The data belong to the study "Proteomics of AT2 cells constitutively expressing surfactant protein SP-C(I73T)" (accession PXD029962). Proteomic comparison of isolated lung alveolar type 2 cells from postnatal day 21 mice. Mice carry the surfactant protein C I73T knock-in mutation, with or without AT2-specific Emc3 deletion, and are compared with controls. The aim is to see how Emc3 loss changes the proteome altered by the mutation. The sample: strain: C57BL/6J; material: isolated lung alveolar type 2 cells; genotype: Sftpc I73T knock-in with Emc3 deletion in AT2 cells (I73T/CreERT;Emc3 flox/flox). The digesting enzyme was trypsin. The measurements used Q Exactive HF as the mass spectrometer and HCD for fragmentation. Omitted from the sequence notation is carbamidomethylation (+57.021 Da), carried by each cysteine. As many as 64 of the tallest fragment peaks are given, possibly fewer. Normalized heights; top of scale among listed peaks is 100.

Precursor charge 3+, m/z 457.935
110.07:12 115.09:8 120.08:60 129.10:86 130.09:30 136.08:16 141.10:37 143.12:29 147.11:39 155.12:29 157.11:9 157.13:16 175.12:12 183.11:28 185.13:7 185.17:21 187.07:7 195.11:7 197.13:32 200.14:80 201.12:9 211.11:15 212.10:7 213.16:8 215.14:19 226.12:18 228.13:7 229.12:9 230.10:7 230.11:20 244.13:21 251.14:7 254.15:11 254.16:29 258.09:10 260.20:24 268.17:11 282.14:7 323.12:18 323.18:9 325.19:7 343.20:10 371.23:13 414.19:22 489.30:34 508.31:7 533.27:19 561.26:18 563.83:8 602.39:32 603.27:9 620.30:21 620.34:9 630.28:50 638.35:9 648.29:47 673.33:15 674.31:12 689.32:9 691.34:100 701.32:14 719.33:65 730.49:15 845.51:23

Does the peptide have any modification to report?
None to report.

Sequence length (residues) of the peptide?
12 amino acid residues.

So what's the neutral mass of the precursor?
It is 1370.783 Da, since (m/z − 1.00728) × 3 gives that value.

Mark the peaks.
147.11 = y(1) +K; 260.20 = y(2) +L; 489.30 = y(4) +TQ; 602.39 = y(5) +L; 730.49 = y(6) +K; 845.51 = y(7) +D; 508.31 = y(9)++ +GI; 228.13 = b(2) +NI; 129.10 = y(1)-H2O; 130.09 = y(1)-NH3; 371.23 = y(3)-NH3; 563.83 = y(10)-H2O++; 211.11 = b(2)-NH3; 200.14 = a(2); 325.19 = int LTQ-H2O; 343.20 = int LTQ

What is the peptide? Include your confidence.
NIEGIDKLTQLK, almost certain, 99%

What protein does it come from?
Protein phosphatase 1 regulatory subunit 7 (Ppp1r7, Q3UM45), residues 157 to 168.